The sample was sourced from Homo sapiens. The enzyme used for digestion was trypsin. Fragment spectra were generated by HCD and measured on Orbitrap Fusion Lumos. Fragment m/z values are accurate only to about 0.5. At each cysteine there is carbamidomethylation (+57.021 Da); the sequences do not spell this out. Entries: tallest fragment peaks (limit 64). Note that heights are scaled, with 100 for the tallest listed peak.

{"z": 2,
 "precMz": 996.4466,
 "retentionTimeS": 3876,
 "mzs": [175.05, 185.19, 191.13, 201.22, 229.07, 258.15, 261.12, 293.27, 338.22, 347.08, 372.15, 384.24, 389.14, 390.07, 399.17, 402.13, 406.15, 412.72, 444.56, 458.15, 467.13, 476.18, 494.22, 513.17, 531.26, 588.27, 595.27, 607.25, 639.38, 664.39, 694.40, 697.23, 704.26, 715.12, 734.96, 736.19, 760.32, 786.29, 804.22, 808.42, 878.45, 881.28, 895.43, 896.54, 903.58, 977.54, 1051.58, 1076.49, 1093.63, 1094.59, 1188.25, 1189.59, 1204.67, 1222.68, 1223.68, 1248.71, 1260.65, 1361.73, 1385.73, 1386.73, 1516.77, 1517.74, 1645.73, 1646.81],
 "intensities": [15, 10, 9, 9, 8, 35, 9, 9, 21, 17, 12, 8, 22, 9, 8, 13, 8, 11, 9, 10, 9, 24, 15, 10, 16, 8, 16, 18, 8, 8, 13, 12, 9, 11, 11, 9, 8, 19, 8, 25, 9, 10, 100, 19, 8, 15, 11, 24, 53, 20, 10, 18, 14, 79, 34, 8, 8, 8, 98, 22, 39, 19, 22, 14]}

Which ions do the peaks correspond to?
{"y(1)": 175.05, "y(2)": 338.22, "y(3)": 467.13, "y(4)": 595.27, "y(5)": 694.40, "y(6)": 808.42, "y(7)": 895.43, "y(9)": 1093.63, "y(10)": 1222.68, "y(11)": 1385.73, "y(12)": 1516.77, "y(13)": 1645.73, "b(3)": 347.08, "b(4)": 476.18, "b(5)": 607.25, "y(8)-NH3": 977.54, "y(10)-H2O": 1204.67, "b(2)-H2O": 201.22, "b(4)-H2O": 458.15, "b(7)-H2O": 881.28, "a(2)": 191.13, "y(7)-NH3 or y(14)-H2O(2+)": 878.45, "y(7) M+1": 896.54, "y(9) M+1": 1094.59, "y(10) M+1": 1223.68, "y(11) M+1": 1386.73, "y(12) M+1": 1517.74, "y(13) M+1": 1646.81}

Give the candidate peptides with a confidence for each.
SMQEMYEVVSNVQEYR
Certainty: 0.99

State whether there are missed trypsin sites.
Zero missed sites.

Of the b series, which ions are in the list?
b3, b4 and b5.

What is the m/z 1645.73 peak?
What appears at m/z 1645.73 is y(13), namely the last 13 residues (EMYEVVSNVQEYR), charge 1+.